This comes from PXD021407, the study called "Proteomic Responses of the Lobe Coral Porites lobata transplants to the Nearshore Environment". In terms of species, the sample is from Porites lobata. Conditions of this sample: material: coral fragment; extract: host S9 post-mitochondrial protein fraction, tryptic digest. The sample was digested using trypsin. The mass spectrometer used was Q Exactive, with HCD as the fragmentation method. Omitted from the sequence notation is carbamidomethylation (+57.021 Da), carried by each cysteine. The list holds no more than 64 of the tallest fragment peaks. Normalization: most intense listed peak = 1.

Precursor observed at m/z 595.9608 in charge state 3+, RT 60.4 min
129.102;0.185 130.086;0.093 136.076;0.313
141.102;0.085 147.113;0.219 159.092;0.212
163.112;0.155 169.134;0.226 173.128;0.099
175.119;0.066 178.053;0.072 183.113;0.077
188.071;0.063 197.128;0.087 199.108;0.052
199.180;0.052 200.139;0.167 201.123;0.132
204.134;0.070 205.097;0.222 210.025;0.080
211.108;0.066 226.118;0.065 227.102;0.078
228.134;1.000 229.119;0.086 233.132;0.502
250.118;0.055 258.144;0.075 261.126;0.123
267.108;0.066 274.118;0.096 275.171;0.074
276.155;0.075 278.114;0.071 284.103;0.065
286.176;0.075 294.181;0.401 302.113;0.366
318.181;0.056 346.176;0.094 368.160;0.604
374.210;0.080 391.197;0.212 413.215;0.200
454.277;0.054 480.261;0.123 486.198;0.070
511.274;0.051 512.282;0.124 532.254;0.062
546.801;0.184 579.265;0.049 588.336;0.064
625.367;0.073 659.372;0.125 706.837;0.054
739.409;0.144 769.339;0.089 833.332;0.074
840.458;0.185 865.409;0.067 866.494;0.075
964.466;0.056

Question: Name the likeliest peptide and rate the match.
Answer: M(+15.99)ILDDGGDLTNLVHEK (prob. 99%)

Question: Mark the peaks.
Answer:
| m/z | ion |
|---|---|
| 129.10 | y1-H2O |
| 130.09 | y1-NH3 |
| 147.11 | y1 |
| 197.13 | b2-CH4SO |
| 233.13 | a2 |
| 258.14 | y2-H2O |
| 261.13 | b2 |
| 276.16 | y2 |
| 374.21 | b3 |
| 413.22 | y3 |
| 512.28 | y4 |
| 625.37 | y5 |
| 706.84 | y13 2+ |
| 739.41 | y6 |
| 769.34 | b8-CH4SO |
| 833.33 | b8 |
| 840.46 | y7 |

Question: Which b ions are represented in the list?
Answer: b2, b3 and b8.

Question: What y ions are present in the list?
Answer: y1, y2, y3, y4, y5, y6, y7 and y13.

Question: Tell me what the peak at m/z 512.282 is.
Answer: m/z 512.282: y4, the last 4 residues (VHEK), charge 1+.

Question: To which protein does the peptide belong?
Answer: Adenosylhomocysteinase (PLOB_00021121, A0ABN8RHM6), residues 122 to 137.